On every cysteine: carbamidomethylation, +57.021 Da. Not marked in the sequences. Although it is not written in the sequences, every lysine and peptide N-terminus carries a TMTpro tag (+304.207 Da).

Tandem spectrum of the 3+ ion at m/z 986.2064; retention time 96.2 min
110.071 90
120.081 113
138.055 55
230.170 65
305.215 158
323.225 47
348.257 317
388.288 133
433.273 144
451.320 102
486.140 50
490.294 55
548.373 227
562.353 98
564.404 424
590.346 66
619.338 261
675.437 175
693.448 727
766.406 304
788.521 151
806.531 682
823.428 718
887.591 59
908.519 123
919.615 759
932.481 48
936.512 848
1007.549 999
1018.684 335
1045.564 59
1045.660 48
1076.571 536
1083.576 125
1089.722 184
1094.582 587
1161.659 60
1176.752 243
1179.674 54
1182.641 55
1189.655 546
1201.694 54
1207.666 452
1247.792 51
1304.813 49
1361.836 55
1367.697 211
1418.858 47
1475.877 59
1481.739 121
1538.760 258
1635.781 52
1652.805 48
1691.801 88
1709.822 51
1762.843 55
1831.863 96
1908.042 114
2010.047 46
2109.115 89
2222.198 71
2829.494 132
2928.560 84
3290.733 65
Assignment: QGEFGLASICNGGGGASAVLIEKL
P(correct): 0.99
Runners-up: nothing close
Mods: only the fixed ones | Molecular formula: C117[13C]14H216N30[15N]4O40S | Theoretical neutral mass: 2955.5985 Da | Share of listed intensity explained: 82% | Bond coverage: 22 of 23 | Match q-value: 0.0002 | From protein: Acetyl-CoA acetyltransferase, mitochondrial (Acat1, P17764) | Position in protein: 401-424 | Taxon: Rattus norvegicus | Order not shown by the fragments: K23-L24
Ion assignments: y2 +KL 564.404 | y3 +E 693.448 | y4 +I 806.531 | y5 +L 919.615 | y6 +V 1018.684 | y7 +A 1089.722 | y8 +S 1176.752 | y9 +A 1247.792 | y10 +G 1304.813 | y11 +G 1361.836 | y12 +G 1418.858 | y13 +G 1475.877 | b1 +Q 433.273 | b2 +G 490.294 | b3 +E 619.338 | b4 +F 766.406 | b5 +G 823.428 | b6 +L 936.512 | b7 +A 1007.549 | b8 +S 1094.582 | b9 +I 1207.666 | b10 +C 1367.697 | b11 +N 1481.739 | b12 +G 1538.760 | b14 +GG 1652.805 | b15 +G 1709.822 | y3-H2O 675.437 | y4-H2O 788.521 | b8-H2O 1076.571 | b9-H2O 1189.655 | b14-NH3 1635.781 | b15-H2O 1691.801 | b16-H2O 1762.843 | a6 908.519 | a9 1179.674 | int EK 562.353 | imm F 120.081 | intact tag 305.215

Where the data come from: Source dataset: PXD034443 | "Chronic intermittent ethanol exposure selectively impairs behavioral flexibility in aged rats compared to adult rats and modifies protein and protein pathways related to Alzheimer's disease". The sample derives from Rattus norvegicus. Sample conditions: material: hippocampus; time: aged (70 weeks old at start); tmt mix: ethanol gavage and water gavage rats; fraction: 6. Proteolysis: trypsin. Instrument | Q Exactive HF.